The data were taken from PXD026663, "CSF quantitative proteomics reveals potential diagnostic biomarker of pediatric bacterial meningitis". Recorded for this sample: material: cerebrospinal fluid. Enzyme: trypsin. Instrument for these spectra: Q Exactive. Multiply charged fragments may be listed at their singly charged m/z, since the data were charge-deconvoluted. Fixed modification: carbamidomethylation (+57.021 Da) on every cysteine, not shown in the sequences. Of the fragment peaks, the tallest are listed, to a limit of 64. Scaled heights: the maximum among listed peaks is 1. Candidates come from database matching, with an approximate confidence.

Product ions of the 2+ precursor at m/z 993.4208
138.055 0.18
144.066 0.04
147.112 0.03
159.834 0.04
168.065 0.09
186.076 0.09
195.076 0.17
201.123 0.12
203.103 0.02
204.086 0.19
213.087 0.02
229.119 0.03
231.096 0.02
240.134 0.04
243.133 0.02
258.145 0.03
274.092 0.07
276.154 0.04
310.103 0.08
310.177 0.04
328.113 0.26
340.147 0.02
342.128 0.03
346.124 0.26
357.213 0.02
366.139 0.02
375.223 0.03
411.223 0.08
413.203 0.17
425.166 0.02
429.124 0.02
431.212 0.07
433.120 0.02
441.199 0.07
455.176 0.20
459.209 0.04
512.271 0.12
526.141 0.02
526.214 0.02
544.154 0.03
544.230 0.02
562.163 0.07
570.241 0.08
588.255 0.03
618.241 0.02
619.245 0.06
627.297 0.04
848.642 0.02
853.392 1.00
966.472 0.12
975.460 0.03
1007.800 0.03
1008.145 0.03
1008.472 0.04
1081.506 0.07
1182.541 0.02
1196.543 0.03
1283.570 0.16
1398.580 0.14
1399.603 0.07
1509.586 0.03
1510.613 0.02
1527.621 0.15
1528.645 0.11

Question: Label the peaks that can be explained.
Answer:
- y1, 147.112
- y2, 310.177
- y3, 411.223
- y4, 512.271
- y5, 627.297
- y7, 853.392
- y8, 966.472
- y9, 1081.506
- y10, 1196.543
- y11, 1283.570
- y12, 1398.580
- y13, 1527.621
- b2, 231.096
- b3, 346.124
- b4, 459.209
- b5, 588.255
- y13-NH3, 1510.613
- b2-H2O, 213.087
- b3-H2O, 328.113
- b4-H2O, 441.199
- b5-H2O, 570.241
- a2, 203.103
- a4, 431.212
- int. DI-CO, 201.123
- int. DI, 229.119
- int. IE, 243.133
- int. PED, 342.128
- int. DSDD, 433.120

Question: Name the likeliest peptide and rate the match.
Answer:
#1 ETDIEDSDDIPEDTTYK (confident)

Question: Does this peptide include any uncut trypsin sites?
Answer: Count: 0.

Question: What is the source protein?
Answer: Coagulation factor V (F5, P12259), residues 1600 to 1616.

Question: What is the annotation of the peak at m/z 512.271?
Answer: The peak at m/z 512.271 comes from y4, that is, the last 4 residues (TTYK), charge 1+.